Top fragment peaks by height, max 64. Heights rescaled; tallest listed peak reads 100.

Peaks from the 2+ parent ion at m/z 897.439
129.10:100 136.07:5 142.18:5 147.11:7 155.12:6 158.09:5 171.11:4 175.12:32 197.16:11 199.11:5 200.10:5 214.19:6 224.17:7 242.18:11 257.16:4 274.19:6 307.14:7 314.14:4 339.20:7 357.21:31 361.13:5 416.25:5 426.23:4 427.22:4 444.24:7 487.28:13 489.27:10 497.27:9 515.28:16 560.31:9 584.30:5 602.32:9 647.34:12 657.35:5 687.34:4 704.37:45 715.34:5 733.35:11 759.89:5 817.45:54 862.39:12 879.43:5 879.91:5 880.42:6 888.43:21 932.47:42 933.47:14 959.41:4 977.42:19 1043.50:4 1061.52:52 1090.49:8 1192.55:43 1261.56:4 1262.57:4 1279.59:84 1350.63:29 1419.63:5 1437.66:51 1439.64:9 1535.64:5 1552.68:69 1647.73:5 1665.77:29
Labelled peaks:
175.12 → y1
274.19 → y2
489.27 → y4
560.31 → y5
647.34 → y6
704.37 → y7
817.45 → y8
932.47 → y9
1061.52 → y10
1192.55 → y11
1279.59 → y12
1350.63 → y13
1437.66 → y14
1552.68 → y15
1665.77 → y16
242.18 → b2
357.21 → b3
444.24 → b4
515.28 → b5
602.32 → b6
733.35 → b7
862.39 → b8
977.42 → b9
1090.49 → b10
158.09 → y1-NH3
257.16 → y2-NH3
687.34 → y7-NH3
1043.50 → y10-H2O
1261.56 → y12-H2O
1262.57 → y12-NH3
1419.63 → y14-H2O
1535.64 → y15-NH3
224.17 → b2-H2O
339.20 → b3-H2O
426.23 → b4-H2O
497.27 → b5-H2O
584.30 → b6-H2O
715.34 → b7-H2O
959.41 → b9-H2O
214.19 → a2
416.25 → a4
487.28 → a5
888.43 → p-H2O^2
171.11 → internal-LG
361.13 → internal-DSAS
Plausible peptides: {"KLDSASMEDLGSASQVR": "very high"}
Chemical formula: C72H124N22O29S
Matched intensity: 79%
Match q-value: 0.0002
Order taken from the database: S14-Q15

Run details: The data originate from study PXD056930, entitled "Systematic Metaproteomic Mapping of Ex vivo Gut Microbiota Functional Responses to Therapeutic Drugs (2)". Experimental condition: organism: human gut metagenome; material: feces (ex vivo cultured gut microbiota). Protein cleavage by trypsin. For these measurements the instrument was Orbitrap Exploris 480 and fragmentation was done by HCD.